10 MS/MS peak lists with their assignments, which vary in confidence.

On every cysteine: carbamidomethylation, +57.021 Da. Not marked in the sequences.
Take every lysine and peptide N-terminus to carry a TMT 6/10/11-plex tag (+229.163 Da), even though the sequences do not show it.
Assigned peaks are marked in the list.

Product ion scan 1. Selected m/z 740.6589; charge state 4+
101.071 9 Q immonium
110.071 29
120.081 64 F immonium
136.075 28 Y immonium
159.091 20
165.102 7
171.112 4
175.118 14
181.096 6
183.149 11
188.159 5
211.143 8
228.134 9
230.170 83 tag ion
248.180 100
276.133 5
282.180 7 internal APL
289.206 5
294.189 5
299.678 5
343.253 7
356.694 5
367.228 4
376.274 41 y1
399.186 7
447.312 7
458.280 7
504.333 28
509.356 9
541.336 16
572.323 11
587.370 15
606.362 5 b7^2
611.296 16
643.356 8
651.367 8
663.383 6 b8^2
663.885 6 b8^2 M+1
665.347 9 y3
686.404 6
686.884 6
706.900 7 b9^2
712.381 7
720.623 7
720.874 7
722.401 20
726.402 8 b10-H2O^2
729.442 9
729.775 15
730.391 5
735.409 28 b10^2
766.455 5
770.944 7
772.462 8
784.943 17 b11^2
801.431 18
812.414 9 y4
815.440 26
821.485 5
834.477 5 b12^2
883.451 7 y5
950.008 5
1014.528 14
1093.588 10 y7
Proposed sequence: KFVYAGSNSGVVQAPLAFCEK
Chance of being right: 99%
Other contenders: n/a

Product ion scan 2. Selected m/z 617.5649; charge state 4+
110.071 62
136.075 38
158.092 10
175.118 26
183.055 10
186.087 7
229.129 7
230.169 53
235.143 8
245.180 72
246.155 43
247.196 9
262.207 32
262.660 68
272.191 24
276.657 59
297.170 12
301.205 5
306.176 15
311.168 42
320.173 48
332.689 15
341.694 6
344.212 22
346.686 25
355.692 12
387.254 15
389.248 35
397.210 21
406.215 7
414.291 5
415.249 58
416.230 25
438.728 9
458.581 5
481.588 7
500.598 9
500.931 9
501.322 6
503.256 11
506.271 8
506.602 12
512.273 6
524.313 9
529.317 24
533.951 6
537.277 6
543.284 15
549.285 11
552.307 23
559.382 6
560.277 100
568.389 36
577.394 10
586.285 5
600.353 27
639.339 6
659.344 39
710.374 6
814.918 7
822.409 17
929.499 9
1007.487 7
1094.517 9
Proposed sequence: unidentified

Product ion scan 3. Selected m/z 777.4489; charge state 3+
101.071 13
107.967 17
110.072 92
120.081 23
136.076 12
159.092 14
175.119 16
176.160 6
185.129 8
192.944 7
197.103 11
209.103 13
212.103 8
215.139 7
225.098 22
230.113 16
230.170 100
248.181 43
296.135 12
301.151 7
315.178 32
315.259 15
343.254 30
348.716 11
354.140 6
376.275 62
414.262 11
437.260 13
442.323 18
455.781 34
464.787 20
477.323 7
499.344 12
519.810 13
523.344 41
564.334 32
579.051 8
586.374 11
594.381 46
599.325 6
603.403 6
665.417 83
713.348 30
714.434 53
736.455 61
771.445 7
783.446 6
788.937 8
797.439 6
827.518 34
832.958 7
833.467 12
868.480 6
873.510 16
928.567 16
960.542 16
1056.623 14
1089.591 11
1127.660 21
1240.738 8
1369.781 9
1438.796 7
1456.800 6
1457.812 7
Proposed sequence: not identified

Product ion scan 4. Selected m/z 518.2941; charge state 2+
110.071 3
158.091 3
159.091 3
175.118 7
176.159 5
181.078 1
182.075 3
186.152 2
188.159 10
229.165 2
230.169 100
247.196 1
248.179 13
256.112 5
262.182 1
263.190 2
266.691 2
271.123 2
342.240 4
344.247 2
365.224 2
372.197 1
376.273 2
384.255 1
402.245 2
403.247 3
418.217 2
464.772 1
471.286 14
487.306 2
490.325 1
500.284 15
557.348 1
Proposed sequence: unknown

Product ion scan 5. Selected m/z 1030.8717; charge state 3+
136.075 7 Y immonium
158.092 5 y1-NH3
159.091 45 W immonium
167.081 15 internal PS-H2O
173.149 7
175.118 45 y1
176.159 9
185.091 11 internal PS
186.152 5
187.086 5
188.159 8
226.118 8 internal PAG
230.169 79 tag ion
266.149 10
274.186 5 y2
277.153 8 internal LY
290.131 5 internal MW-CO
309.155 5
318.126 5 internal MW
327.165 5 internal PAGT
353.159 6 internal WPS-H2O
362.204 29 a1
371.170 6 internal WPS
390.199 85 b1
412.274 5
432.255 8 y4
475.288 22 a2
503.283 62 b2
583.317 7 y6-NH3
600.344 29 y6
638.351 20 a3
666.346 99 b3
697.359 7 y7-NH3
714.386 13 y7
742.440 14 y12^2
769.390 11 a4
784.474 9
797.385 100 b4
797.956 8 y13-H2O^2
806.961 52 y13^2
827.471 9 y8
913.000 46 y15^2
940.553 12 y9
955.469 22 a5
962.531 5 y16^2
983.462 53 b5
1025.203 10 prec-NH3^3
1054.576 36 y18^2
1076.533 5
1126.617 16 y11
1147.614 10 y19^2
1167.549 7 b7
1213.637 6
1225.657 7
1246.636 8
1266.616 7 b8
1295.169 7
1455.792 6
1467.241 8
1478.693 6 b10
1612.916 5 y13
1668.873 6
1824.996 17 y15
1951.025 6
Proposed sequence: CLYMWPSVPDEKGELLNPAGTVR
Chance of being right: 99%
Other contenders: n/a

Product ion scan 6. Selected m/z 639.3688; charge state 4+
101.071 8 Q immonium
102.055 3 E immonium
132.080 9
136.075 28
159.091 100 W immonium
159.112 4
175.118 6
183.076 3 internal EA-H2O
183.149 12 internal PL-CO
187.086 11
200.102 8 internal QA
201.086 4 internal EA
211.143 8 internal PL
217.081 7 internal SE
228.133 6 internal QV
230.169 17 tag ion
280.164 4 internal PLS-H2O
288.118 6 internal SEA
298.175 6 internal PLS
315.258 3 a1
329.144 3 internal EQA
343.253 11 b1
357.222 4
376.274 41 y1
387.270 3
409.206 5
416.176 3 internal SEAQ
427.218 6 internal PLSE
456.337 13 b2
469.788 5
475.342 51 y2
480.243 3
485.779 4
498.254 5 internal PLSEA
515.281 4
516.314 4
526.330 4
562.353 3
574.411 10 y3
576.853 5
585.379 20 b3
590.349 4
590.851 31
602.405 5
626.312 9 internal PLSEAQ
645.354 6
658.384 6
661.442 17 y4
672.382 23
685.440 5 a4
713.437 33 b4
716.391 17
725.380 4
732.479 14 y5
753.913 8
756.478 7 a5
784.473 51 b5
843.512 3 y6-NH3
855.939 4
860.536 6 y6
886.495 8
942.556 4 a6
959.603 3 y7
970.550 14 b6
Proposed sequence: LLEQAWPLSEAQVQASVVK
Chance of being right: 99%
Other contenders: n/a

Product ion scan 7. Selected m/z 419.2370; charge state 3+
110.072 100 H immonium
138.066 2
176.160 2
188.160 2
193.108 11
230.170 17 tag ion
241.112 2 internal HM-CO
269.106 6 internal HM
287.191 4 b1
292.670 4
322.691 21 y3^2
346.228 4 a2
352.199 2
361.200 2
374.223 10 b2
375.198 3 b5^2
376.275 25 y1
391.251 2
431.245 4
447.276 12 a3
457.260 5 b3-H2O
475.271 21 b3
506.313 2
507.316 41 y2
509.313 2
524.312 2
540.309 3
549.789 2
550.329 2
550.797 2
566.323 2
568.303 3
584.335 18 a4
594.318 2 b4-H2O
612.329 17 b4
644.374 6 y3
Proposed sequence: GSTHHMK
Chance of being right: 99%
Other contenders: n/a

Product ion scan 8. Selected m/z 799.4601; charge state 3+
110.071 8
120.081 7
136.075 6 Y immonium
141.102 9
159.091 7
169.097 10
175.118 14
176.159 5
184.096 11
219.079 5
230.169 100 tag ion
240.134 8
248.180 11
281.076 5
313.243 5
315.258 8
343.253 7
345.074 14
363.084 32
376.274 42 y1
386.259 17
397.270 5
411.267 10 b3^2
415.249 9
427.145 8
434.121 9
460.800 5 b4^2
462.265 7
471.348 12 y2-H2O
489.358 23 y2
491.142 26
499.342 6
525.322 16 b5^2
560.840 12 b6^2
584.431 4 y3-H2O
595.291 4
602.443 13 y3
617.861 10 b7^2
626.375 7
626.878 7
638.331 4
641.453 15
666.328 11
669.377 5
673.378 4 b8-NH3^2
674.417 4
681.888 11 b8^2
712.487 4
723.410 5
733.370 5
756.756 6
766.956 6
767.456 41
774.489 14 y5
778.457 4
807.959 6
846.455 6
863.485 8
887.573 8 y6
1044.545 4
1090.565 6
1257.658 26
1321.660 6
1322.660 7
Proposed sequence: KAYVEANQM(+15.99)LGDLIK
Chance of being right: 99%
Other contenders: n/a

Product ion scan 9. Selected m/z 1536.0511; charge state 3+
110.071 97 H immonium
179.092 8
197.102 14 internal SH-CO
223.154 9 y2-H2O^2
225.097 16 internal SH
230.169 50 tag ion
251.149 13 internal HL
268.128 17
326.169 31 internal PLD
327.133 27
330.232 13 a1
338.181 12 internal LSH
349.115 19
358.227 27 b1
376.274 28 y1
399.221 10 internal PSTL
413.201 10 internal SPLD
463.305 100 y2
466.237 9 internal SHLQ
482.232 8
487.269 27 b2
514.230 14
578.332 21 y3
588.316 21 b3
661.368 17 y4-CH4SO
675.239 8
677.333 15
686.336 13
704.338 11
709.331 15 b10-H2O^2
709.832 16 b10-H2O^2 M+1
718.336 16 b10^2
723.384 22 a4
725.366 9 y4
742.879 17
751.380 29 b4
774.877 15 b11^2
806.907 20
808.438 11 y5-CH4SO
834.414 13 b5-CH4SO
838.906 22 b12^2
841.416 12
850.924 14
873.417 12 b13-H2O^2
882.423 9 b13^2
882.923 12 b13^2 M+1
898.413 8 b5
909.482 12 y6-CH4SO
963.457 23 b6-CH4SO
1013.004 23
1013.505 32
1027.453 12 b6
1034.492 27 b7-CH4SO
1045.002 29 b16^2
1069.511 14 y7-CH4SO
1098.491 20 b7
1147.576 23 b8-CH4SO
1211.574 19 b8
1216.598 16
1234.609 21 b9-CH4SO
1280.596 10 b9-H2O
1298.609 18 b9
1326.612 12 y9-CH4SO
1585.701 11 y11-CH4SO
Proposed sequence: QETYM(+15.99)EALSHLQSPLDPSTLLEEVCVEQCTFM(+15.99)DSK
Chance of being right: 99%
Other contenders: n/a

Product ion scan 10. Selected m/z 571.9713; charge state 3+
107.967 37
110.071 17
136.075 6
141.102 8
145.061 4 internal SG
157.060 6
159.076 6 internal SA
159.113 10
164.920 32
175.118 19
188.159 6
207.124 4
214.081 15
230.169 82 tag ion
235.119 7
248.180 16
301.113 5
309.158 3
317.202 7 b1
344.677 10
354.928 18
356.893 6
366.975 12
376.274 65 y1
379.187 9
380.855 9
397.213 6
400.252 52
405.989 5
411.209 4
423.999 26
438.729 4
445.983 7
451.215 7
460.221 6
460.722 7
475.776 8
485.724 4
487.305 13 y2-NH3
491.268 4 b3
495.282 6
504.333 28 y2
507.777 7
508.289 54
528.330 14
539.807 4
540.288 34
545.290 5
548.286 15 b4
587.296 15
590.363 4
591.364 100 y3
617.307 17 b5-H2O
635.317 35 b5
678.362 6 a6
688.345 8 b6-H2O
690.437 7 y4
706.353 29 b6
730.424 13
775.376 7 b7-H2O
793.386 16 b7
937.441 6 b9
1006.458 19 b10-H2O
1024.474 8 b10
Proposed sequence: SSSGSASSGSVSQK
Chance of being right: 99%
Other contenders: n/a

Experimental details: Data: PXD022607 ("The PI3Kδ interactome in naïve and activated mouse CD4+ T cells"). Species of origin: Mus musculus. The digest was prepared with trypsin. Spectra were recorded on Q Exactive Plus using HCD fragmentation.